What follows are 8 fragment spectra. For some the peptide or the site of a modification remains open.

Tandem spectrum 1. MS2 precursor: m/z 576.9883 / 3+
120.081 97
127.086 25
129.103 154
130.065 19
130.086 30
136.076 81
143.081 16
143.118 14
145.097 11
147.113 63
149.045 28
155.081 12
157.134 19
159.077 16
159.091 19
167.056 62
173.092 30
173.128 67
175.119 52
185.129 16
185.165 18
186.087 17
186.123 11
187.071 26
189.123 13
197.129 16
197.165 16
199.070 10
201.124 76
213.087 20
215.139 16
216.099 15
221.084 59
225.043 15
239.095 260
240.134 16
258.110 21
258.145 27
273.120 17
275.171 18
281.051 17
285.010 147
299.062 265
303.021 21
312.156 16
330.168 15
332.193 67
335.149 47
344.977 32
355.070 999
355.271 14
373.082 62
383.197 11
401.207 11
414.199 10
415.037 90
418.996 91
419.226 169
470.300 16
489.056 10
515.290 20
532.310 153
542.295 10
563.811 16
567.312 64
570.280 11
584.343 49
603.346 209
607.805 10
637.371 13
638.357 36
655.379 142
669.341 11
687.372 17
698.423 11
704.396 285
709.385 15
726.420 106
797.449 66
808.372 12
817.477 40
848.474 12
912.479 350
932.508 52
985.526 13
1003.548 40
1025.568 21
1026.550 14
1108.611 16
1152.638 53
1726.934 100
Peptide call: KLLDNAAADLTAISGQK (99%)
Calculated monoisotopic mass: 1727.9418 Da
Explained peaks: {"129.10": "y1-H2O", "130.09": "y1-NH3", "147.11": "y1", "258.11": "int(AAD)", "258.15": "y2-NH3", "273.12": "int(SGQ)", "275.17": "y2", "312.16": "int(DLT-H2O)", "330.17": "int(DLT)", "332.19": "y3", "355.27": "b3", "401.21": "int(ADLT)", "414.20": "int(LDNA)", "419.23": "y4", "470.30": "b4", "515.29": "y5-NH3", "532.31": "y5", "563.81": "b11²⁺", "567.31": "b5-NH3", "584.34": "b5", "603.35": "y6", "637.37": "b6-H2O", "638.36": "b6-NH3", "655.38": "b6", "687.37": "y7-NH3", "698.42": "a7", "704.40": "y7", "709.39": "b7-NH3", "726.42": "b7", "797.45": "b8", "817.48": "y8", "912.48": "b9", "932.51": "y9", "985.53": "y10-H2O", "1003.55": "y10", "1025.57": "b10", "1108.61": "b11-H2O"}

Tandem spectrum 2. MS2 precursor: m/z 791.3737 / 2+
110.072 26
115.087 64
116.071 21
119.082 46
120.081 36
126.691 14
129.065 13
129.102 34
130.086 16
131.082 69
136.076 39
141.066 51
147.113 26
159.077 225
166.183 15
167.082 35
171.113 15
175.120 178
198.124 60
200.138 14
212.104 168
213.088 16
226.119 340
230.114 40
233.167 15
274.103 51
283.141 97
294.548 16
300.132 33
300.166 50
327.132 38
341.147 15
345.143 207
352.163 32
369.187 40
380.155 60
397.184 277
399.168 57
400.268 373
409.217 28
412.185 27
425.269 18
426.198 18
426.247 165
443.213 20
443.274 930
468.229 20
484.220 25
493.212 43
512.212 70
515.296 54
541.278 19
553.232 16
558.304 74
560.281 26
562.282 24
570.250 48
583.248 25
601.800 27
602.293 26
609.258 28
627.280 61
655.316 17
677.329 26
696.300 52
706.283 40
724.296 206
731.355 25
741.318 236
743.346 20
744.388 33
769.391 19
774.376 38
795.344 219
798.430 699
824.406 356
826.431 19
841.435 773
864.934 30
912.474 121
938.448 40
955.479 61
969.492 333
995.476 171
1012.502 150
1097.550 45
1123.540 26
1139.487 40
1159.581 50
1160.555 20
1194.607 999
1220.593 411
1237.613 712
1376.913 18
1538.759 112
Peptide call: ASADPQGNPWDPK[Carbamyl]R (90%)
Calculated monoisotopic mass: 1580.7332 Da
Explained peaks: {"131.08": "a2", "141.07": "b2-H2O", "159.08": "b2", "175.12": "y1", "198.12": "int(PQ-CO)", "212.10": "b3-H2O", "213.09": "int(DP)", "226.12": "int(PQ)", "230.11": "b3", "274.10": "int(SAD)", "283.14": "int(PQG)", "300.13": "int(QGN)", "327.13": "b4-H2O", "341.15": "int(DPQ)", "345.14": "b4", "397.18": "int(PQGN)", "399.17": "int(PWD)", "412.19": "int(ADPQ)", "426.25": "y3-NH3", "443.27": "y3", "541.28": "y4-NH3", "553.23": "b6-NH3", "558.30": "y4", "570.25": "b6", "627.28": "b7", "724.30": "b8-NH3", "741.32": "b8", "744.39": "y5", "824.41": "y6-NH3", "841.44": "y6", "938.45": "y7-NH3", "955.48": "y7", "995.48": "y8-NH3", "1012.50": "y8", "1123.54": "y9-NH3", "1139.49": "b11", "1220.59": "y10-NH3", "1237.61": "y10"}

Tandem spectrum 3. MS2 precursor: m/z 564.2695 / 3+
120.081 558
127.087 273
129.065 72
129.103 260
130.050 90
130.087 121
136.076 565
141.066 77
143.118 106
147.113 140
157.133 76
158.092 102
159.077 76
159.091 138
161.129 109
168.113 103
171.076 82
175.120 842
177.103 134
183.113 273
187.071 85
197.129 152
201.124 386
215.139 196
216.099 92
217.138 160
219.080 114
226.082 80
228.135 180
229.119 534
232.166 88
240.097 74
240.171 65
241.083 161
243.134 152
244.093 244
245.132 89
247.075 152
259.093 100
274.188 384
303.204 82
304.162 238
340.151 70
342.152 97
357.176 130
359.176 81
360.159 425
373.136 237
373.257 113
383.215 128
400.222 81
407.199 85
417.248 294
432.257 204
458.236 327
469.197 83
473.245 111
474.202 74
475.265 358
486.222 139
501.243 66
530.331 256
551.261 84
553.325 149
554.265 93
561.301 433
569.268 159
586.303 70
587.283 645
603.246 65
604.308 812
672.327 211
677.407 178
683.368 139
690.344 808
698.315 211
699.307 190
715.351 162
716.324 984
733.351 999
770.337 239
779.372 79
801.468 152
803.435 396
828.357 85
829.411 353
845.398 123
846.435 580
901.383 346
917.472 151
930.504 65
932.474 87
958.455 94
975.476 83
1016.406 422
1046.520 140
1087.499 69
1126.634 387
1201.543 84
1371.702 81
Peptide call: LDMLNEELEEK[Carbamyl]ER (90%)
Calculated monoisotopic mass: 1689.7880 Da
Explained peaks: {"158.09": "y1-NH3", "175.12": "y1", "201.12": "a2", "215.14": "int(EL-CO)", "216.10": "int(NE-CO)", "217.14": "int(ML-CO)", "219.08": "int(DM-CO)", "226.08": "int(NE-H2O)", "228.14": "int(LN)", "229.12": "b2", "241.08": "int(EE-H2O)", "243.13": "int(EL)", "244.09": "int(NE)", "245.13": "int(ML)", "247.08": "int(DM)", "259.09": "int(EE)", "304.16": "y2", "342.15": "b3-H2O", "357.18": "int(LNE)", "359.18": "int(MLN)", "360.16": "b3", "373.14": "int(NEE)", "458.24": "y3-NH3", "473.25": "b4", "474.20": "int(DMLN)", "475.27": "y3", "486.22": "int(LNEE)", "586.30": "y4-H2O", "587.28": "b5", "604.31": "y4", "698.32": "b6-H2O", "699.31": "b6-NH3", "716.32": "b6", "733.35": "y5", "829.41": "y6-NH3", "846.44": "y6", "958.46": "b8", "975.48": "y7", "1087.50": "b9", "1201.54": "y9-NH3"}

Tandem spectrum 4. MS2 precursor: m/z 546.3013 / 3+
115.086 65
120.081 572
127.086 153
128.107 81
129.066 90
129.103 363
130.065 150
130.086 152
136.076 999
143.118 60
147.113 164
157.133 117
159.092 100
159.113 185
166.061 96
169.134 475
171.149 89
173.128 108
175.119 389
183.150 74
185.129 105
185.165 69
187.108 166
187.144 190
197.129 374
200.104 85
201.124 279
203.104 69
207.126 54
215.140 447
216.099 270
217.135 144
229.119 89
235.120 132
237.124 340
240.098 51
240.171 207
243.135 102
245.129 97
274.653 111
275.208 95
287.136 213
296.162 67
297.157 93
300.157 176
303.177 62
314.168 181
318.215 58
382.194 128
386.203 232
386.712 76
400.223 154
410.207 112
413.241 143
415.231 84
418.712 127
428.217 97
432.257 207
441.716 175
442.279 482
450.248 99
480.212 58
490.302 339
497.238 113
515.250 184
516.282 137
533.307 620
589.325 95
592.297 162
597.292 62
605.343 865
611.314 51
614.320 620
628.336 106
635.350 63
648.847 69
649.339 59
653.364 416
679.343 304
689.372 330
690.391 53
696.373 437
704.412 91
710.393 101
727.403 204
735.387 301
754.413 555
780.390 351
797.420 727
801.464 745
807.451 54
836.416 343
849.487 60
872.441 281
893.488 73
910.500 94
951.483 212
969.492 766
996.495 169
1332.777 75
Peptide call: VSQALDILTYTNK[Carbamyl]K (90%)
Calculated monoisotopic mass: 1635.8832 Da
Explained peaks: {"129.10": "y1-H2O", "130.09": "y1-NH3", "136.08": "Imm-Y", "147.11": "y1", "159.11": "a2", "187.11": "b2", "287.14": "int(SQA)", "297.16": "b3-H2O", "300.16": "int(ALD)", "318.22": "y2", "386.20": "b4", "400.22": "int(SQAL)", "413.24": "int(ALDI)", "415.23": "y3-NH3", "428.22": "int(QALD)", "432.26": "y3", "480.21": "int(TYTN)", "516.28": "y4-NH3", "533.31": "y4", "597.29": "b6-NH3", "614.32": "b6", "653.36": "y11-NH3²⁺", "679.34": "y5-NH3", "696.37": "y5", "727.40": "b7", "780.39": "y6-NH3", "797.42": "y6", "893.49": "y7-NH3", "910.50": "y7"}

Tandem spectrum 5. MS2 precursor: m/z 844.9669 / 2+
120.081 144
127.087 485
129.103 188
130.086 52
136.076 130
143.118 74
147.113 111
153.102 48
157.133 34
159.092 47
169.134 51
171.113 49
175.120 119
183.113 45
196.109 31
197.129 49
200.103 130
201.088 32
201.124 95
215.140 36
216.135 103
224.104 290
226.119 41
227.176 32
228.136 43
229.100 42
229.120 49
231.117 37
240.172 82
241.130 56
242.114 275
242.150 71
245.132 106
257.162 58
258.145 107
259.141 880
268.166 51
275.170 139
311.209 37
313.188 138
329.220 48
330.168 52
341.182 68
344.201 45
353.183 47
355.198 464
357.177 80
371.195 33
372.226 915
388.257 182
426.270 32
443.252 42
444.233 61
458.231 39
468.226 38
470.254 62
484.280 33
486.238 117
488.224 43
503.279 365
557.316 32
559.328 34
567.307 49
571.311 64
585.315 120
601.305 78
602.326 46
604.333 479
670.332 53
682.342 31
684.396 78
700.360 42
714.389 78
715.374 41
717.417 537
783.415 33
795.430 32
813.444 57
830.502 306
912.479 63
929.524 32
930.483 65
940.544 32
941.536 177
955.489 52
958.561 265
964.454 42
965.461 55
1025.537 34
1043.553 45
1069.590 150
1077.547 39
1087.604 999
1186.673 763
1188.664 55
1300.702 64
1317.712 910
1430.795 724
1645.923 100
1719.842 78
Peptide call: SK[Carbamyl]LMVEQILTDLQK (90%)
Calculated monoisotopic mass: 1687.9179 Da
Explained peaks: {"129.10": "y1-H2O", "130.09": "y1-NH3", "147.11": "y1", "197.13": "int(LT-H2O)", "201.12": "int(VE-CO)", "215.14": "int(LT)", "227.18": "int(IL)", "229.12": "int(VE)", "231.12": "int(MV)", "241.13": "b2-H2O", "242.11": "b2-NH3", "242.15": "int(QI)", "245.13": "int(LM)", "257.16": "y2-H2O", "258.15": "y2-NH3", "259.14": "b2", "275.17": "y2", "330.17": "int(LTD)", "344.20": "int(LMV)", "353.18": "int(EQI-H2O)", "355.20": "b3-NH3", "357.18": "int(VEQ)", "371.20": "int(EQI)", "372.23": "b3", "388.26": "y3", "443.25": "int(ILTD)", "484.28": "int(EQIL)", "486.24": "b4-NH3", "503.28": "y4", "585.32": "b5-NH3", "604.33": "y5", "717.42": "y6", "830.50": "y7", "940.54": "y8-H2O", "941.54": "y8-NH3", "955.49": "b8-NH3", "958.56": "y8", "1069.59": "y9-H2O", "1087.60": "y9", "1317.71": "y11", "1430.80": "y12"}

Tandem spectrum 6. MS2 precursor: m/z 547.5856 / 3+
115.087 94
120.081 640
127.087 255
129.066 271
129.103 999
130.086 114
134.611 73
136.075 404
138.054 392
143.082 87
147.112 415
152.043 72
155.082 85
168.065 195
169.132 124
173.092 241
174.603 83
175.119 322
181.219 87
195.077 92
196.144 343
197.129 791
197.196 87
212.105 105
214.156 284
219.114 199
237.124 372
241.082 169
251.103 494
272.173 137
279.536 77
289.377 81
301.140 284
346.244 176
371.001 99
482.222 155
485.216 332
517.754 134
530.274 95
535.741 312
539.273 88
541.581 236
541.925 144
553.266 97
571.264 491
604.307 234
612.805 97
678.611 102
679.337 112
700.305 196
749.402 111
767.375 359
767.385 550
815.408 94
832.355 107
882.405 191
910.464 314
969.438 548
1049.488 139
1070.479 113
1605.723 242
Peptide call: QIEEATSDYD[Carbamidomethyl]REK (40%); else QIEEATSDYDRE[Carbamidomethyl]K (30%); else another sequence or form (30%)
Positional isomers that this scan does not fully resolve.
Explained peaks (best match): {"129.10": "y1-H2O", "130.09": "y1-NH3", "136.08": "Imm-Y", "147.11": "y1", "214.16": "a2", "482.22": "b4-H2O", "485.22": "y7²⁺", "535.74": "y8²⁺", "541.58": "parent-H2O³⁺", "553.27": "b5-H2O", "571.26": "b5", "604.31": "y4", "700.31": "y11²⁺", "767.38": "y5", "882.41": "y6", "969.44": "y7", "1070.48": "y8"}

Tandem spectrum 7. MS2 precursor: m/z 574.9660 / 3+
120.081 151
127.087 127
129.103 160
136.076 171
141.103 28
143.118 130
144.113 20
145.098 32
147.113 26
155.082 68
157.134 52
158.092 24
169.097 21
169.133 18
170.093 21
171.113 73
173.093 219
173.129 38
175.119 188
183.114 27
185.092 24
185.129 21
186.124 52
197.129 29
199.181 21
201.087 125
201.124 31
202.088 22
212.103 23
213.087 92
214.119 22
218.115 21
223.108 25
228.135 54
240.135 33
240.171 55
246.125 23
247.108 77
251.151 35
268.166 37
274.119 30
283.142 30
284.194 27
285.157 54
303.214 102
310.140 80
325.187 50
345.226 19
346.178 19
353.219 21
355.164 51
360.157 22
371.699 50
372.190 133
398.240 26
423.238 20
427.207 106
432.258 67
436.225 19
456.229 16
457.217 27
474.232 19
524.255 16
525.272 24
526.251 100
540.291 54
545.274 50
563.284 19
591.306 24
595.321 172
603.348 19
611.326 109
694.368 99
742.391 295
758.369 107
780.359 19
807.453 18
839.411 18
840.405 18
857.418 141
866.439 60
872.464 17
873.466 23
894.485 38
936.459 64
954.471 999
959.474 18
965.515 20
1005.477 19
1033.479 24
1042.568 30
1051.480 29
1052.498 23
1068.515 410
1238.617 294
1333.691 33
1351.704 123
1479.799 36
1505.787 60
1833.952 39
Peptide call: AEK[Carbamyl]LGINPDFYEKR (90%)
Calculated monoisotopic mass: 1721.8737 Da
Explained peaks: {"120.08": "Imm-F", "136.08": "Imm-Y", "143.12": "int(LG-CO)", "158.09": "y1-NH3", "171.11": "int(LG)", "173.09": "a2", "175.12": "y1", "185.09": "int(PD-CO)", "201.09": "b2", "212.10": "int(NP)", "213.09": "int(PD)", "228.14": "int(IN)", "285.16": "int(GIN)", "303.21": "y2", "325.19": "int(INP)", "355.16": "b3-NH3", "360.16": "int(PDF)", "371.70": "y5²⁺", "372.19": "b3", "398.24": "int(LGIN)", "432.26": "y3", "525.27": "b5-NH3", "526.25": "y8-NH3²⁺", "591.31": "y9²⁺", "595.32": "y4", "742.39": "y5", "780.36": "int(PDFYEK)", "839.41": "y6-H2O", "857.42": "y6", "936.46": "y7-H2O", "954.47": "y7", "1051.48": "y8-NH3", "1068.52": "y8", "1238.62": "y10", "1333.69": "y11-H2O", "1351.70": "y11", "1505.79": "y12-NH3"}

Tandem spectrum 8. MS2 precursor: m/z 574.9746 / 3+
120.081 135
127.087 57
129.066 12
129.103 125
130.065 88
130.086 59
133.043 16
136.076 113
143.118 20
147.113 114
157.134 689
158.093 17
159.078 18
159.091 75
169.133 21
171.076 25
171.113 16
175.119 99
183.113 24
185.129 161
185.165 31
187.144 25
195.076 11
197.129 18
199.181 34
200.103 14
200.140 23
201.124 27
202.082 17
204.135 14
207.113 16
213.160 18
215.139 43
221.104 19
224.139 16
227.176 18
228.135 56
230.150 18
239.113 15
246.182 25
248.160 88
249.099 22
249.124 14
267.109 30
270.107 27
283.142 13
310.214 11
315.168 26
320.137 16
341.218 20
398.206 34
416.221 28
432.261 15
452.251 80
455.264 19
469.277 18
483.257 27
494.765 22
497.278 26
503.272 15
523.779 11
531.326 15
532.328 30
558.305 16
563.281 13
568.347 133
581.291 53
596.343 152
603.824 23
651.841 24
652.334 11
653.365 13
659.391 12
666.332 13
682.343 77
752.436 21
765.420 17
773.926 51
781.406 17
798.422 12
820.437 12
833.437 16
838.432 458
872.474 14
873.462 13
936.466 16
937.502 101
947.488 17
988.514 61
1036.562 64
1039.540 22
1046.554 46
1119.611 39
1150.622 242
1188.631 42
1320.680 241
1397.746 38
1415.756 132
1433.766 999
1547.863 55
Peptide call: [Carbamidomethyl]-ALLNSMVVGVTEGFTK (35%); else ALLNSM[Carbamidomethyl]VVGVTEGFTK (20%); else another sequence or form (45%)
Positional isomers that this scan does not fully resolve.
Explained peaks (best match): {"120.08": "Imm-F", "129.07": "b1", "129.10": "y1-H2O", "130.09": "y1-NH3", "147.11": "y1", "224.14": "b2-H2O", "230.15": "y2-H2O", "248.16": "y2", "315.17": "int(LNS)", "341.22": "int(LLN)", "452.25": "y4", "469.28": "b4", "563.28": "y5-H2O", "581.29": "y5", "682.34": "y6", "781.41": "y7", "838.43": "y8", "937.50": "y9", "1036.56": "y10"}

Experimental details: The sample material stems from Enterobacter cloacae. The sample was digested using trypsin. Acquisition instrument: Q Exactive Plus. Multiply charged fragments may be listed at their singly charged m/z, since the data were charge-deconvoluted.